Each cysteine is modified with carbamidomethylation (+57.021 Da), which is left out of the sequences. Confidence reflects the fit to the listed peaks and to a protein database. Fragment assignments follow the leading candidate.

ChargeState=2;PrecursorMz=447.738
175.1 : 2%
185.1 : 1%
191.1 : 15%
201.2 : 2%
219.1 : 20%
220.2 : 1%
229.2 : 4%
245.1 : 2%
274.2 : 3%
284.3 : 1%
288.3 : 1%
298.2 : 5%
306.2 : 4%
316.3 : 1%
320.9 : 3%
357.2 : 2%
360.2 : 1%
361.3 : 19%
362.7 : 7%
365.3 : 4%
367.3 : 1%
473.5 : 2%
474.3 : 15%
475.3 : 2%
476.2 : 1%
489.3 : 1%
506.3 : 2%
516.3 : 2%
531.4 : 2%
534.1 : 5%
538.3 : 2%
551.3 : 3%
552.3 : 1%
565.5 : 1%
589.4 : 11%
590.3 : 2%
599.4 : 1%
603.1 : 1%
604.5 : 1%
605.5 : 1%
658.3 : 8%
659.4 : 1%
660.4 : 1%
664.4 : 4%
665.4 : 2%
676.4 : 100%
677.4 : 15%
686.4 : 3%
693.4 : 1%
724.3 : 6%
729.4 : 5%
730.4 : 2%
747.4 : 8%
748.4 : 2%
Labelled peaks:
274.2: y2 +VR
361.3: y3 +S
474.3: y4 +L
589.4: y5 +D
676.4: y6 +S
747.4: y7 +A
219.1: b2 +FA
306.2: b3 +S
658.3: y6-18
729.4: y7-18
365.3: y7-18^2
516.3: b5-18
191.1: a2
475.3: y4 M+1
590.3: y5 M+1
677.4: y6 M+1
748.4: y7 M+1
Possible identities: {"FASDLSVR": 0.99}
Elemental formula: C39H63N11O13; Intensity explained: 75%; Backbone bonds with an ion: 6 of 7; Source protein: Universal stress protein (B9G79_03385, A0A1Z3N5C2); Species: Bdellovibrio bacteriovorus; Measured neutral mass: 893.461 Da; Residues the ladder does not order: V7-R8

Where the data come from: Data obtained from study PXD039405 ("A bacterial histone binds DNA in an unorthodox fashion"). The sample: organism: Bdellovibrio bacteriovorus; material: cells; extract: sucrose gradient top fraction (soluble cytosolic proteins); method: LTQ Orbitrap Velos, CID, 120 min stepped gradient. Protease used: trypsin. MS/MS fragmentation: CID. Fragment tolerance: 0.5 m/z.